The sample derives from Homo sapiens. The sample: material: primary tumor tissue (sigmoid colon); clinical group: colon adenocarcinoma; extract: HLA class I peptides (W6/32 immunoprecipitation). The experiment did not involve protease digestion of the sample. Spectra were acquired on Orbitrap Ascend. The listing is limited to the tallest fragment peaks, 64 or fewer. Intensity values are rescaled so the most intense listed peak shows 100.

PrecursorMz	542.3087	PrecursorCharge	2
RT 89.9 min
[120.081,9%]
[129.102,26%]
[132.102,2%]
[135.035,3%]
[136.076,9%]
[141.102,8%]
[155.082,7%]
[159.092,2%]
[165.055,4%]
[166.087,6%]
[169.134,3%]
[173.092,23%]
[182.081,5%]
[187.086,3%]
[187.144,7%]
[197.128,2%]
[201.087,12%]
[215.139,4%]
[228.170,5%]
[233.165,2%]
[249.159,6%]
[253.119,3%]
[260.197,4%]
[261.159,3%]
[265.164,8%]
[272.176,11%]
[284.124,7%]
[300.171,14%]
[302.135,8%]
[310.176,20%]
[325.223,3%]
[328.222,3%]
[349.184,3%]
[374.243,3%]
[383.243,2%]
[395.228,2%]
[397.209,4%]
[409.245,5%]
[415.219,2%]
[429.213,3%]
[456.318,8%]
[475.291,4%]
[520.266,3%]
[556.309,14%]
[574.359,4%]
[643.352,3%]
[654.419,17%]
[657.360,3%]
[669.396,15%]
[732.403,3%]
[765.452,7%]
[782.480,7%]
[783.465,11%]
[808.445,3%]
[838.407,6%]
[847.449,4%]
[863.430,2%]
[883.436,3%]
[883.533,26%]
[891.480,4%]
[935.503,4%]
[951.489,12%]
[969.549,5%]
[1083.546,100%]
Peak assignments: 883.533 y7 | 173.092 a2 | 310.176 y2 | 669.396 y5 | 556.309 y4 | 201.087 b2 | 120.081 imm F | 136.076 imm Y | 302.135 b3 | 765.452 y6-NH3 | 782.480 y6 | 284.124 b3-H2O | 409.245 y3 | 182.081 y1 | 475.291 internal TLIF | 397.209 b4-H2O | 374.243 internal LIF | 657.360 b6-H2O | 328.222 internal TLI | 415.219 b4
Candidate: AETLIFVKY
Chance of being right: 0.99
Alternatives: n/a
Mods: none
Molecular formula: C53H82N10O14
Backbone bonds with an ion: 7 of 8
Neutral mass: 1082.603 Da